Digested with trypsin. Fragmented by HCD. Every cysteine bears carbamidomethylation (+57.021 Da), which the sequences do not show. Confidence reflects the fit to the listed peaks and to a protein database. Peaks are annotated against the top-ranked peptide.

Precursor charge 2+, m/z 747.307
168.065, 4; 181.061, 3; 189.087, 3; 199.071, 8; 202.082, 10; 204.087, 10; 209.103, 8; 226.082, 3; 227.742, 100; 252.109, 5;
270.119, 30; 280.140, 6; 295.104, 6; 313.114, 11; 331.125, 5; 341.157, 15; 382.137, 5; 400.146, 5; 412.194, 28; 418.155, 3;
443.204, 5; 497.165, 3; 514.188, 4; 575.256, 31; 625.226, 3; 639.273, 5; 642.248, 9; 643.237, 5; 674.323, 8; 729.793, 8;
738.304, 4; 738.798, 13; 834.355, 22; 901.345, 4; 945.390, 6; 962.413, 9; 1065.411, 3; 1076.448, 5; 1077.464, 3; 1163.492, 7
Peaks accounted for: y2 (270.119); y3 (341.157); y4 (412.194); y5 (575.256); y6 (674.323); y7 (834.355); y8 (962.413); y9 (1076.448); y10 (1163.492); y11^2 (639.273); b3 (331.125); b4 (418.155); y2-18 (252.109); y8-17 (945.390); b2-18 (199.071); b3-18 (313.114); b4-18 (400.146); b5-18 (514.188); b6-18 (642.248); b6-17 (643.237); b8-18 (901.345); a2 (189.087); precursor-18^2 (738.304); precursor-17^2 (738.798); int. SN (202.082); int. AH (209.103); int. AAH (280.140); int. YAAH (443.204)
Peptide: ESNSNQCVYAAHN, probability 99%
Mods: only the fixed ones
Peptide ends: one end was not made by the enzyme